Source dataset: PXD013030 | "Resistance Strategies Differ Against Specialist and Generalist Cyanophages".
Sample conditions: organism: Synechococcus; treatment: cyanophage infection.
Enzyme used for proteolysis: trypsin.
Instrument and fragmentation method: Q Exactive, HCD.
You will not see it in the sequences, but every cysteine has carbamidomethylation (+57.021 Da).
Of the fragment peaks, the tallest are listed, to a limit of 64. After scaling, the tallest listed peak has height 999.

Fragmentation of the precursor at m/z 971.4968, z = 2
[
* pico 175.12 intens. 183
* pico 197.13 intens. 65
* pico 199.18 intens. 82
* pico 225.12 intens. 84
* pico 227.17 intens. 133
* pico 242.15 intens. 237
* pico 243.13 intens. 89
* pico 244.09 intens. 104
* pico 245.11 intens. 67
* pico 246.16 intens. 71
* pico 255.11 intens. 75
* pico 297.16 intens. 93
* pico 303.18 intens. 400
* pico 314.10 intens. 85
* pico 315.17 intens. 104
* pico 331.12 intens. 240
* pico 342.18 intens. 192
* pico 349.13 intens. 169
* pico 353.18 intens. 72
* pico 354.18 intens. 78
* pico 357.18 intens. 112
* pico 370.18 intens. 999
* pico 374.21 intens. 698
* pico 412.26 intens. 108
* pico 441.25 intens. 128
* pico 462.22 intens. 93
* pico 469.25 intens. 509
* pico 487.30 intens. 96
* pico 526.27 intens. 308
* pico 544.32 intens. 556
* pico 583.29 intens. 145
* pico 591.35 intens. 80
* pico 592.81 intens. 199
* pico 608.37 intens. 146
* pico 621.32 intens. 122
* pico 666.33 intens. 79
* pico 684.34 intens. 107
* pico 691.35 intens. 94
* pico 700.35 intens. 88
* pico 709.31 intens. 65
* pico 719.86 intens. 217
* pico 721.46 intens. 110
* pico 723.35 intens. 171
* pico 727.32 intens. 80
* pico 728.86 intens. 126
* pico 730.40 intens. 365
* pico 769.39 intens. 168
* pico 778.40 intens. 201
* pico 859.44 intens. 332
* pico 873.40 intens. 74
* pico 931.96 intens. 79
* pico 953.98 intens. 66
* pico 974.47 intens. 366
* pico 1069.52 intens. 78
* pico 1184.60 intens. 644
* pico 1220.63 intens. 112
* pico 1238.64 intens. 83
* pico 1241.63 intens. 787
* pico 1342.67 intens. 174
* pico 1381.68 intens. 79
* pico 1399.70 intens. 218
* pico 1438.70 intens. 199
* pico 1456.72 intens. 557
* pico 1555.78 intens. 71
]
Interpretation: LLANPVIEDWSLELQDS
Confidence: 90%
Modified residues: none; Chemical formula: C87H136N20O30; Calculated monoisotopic mass: 1940.9731 Da; Intensity explained: 11%; Bond coverage: 7 of 16; Measured neutral mass: 1940.979 Da; Order not fixed by the main ion series: A3-N4, P5-V6, E8-S11, L12-E13, Q15-S17
Fragment ions: 199.18 [a2] | 227.17 [b2] | 331.12 [y3-18] | 349.13 [y3] | 412.26 [b4] | 462.22 [y4] | 591.35 [b6-17] | 608.37 [b6] | 721.46 [b7] | 1220.63 [b11-18] | 1238.64 [b11]